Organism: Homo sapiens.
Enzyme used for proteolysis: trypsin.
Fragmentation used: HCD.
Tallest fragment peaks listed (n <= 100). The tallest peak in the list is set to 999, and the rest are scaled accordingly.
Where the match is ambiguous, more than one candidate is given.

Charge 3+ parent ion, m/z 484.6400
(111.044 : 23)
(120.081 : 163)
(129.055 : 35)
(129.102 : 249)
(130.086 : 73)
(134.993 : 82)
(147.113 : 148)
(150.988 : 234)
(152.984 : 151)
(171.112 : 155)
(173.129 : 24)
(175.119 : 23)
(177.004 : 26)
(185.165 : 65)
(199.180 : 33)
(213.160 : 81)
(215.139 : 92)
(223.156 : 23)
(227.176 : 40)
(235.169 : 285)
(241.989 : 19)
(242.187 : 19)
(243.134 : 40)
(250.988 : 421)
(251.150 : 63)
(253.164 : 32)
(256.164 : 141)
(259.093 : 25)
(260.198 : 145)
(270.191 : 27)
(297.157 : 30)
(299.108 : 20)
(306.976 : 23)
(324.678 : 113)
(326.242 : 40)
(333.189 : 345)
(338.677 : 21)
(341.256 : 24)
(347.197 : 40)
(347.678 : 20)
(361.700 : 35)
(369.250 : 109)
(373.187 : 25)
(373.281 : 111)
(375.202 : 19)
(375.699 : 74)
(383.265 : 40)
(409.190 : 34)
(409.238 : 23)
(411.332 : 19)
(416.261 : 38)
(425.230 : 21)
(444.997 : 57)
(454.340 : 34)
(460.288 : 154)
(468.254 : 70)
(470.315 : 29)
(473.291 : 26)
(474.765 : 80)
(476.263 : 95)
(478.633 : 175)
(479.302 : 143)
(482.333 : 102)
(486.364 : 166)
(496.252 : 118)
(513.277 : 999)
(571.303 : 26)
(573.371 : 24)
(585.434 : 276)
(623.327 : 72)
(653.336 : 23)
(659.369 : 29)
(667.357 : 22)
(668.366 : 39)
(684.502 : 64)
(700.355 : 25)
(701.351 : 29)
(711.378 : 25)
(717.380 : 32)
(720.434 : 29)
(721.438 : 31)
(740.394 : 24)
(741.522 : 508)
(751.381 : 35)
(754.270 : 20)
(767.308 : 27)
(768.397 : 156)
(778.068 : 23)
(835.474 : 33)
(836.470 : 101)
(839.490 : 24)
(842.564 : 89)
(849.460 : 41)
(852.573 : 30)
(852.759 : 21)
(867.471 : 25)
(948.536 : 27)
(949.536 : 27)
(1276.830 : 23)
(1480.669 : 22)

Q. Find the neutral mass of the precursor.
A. 1450.898 Da, calculated as (m/z − 1.00728) × 3.

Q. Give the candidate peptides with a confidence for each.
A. LRENPTGVVLLLK (90%)

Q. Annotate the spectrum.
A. y1 147.113, y2 260.198, y3 373.281, y4 486.364, y5 585.434, y6 684.502, y7 741.522, y8 842.564, y9^2 470.315, b2 270.191, b4 513.277, b6 711.378, b7 768.397, b8 867.471, y1-H2O 129.102, y1-NH3 130.086, y2-H2O 242.187, b2-NH3 253.164, b4-NH3 496.252, b5-NH3^2 297.157, b6-NH3^2 347.678, b7-H2O^2 375.699, b8-H2O 849.460, b8-H2O^2 425.230, b9-H2O^2 474.765, precursor-H2O^3 478.633, int. VL-CO 185.165, int. LL-CO 199.180, int. VL 213.160, int. LL 227.176, int. GVV 256.164, int. VLL 326.242, int. GVVL 369.250

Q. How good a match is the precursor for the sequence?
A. The deviation from the calculated m/z of 484.6363 is +7.6 ppm.

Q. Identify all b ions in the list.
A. b2, b4, b6, b7 and b8.

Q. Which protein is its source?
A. CNK3/IPCEF1 fusion protein (CNK3/IPCEF1, G9CGD6), residues 278 to 290 (shared; other genes: 1).